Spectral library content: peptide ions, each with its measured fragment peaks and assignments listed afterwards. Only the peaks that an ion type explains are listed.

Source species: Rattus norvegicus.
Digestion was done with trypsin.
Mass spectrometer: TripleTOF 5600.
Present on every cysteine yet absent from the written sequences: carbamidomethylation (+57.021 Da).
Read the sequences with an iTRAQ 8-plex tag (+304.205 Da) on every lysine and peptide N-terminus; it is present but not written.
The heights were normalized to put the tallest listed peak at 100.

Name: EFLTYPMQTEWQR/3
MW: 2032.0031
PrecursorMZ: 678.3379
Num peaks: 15
136.074 100 imm(Y)
159.091 59 imm(W)
175.119 59 y1+
434.253 89 b1+
472.228 24 y3-NH3+
489.256 39 y3+
553.328 24 a2+
581.313 59 b2+
694.397 30 b3+
719.346 65 y5+
777.430 65 b4-H2O+
795.451 39 b4+
847.406 24 y6+
958.504 42 b5+
978.451 39 y7+
P(correct): 99%

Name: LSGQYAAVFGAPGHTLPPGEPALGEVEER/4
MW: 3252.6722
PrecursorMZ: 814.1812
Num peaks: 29
110.072 25 imm(H)
136.075 26 imm(Y)
175.116 16 y1+
221.103 17 int(HT-H2O)
239.114 10 int(HT)
282.181 12 int(PAL)
286.137 9 int(GEV)
300.152 10 int(LGE)
304.160 32 y2+
305.212 26 whole tag
381.176 30 int(PPGE)
390.298 19 a1+
418.292 100 b1+
433.198 10 y3+
487.326 10 b2-H2O+
505.323 18 b2+
532.277 25 y4+
562.354 19 b3+
690.396 64 b4+
718.331 28 y6+
825.473 12 a5+
831.419 14 y7+
853.482 15 b5+
924.513 14 b6+
995.536 28 b7+
999.520 17 y9+
1094.610 20 b8+
1369.726 11 b11+
1379.685 16 y13+
P(correct): 99%

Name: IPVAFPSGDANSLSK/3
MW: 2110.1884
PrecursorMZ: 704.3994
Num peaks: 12
357.141 21 int(PSGD)
418.289 100 b1+
451.314 49 y1+
520.334 8 y2-H2O+
538.346 40 y2+
614.417 18 b3+
651.424 19 y3+
685.468 16 b4+
738.461 12 y4+
832.533 15 b5+
852.505 8 y5+
923.554 5 y6+
P(correct): 99%

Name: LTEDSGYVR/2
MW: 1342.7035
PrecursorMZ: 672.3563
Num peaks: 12
136.076 83 imm(Y)
175.118 93 y1+
305.212 62 whole tag
308.126 30 int(SGY)
340.161 22 y6-NH3++
390.297 23 a1+
437.250 17 y3+
581.294 100 y5+
696.334 32 y6+
763.421 38 b4+
825.362 14 y7+
926.404 59 y8+
P(correct): 99%

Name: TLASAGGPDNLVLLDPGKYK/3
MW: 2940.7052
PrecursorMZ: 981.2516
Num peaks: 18
270.107 45 int(GPD)
384.147 50 int(GPDN)
406.262 56 b1+
451.312 82 y1+
491.346 23 a2+
501.331 71 b2-H2O+
519.347 89 b2+
562.387 30 a3+
590.374 73 b3+
614.382 24 y2+
677.417 62 b4+
750.437 23 int(PGKY)
805.467 70 b6+
862.491 62 b7+
1074.555 40 b9+
1200.749 100 y5+
1301.720 32 b11+
1428.858 11 y7+
P(correct): 99%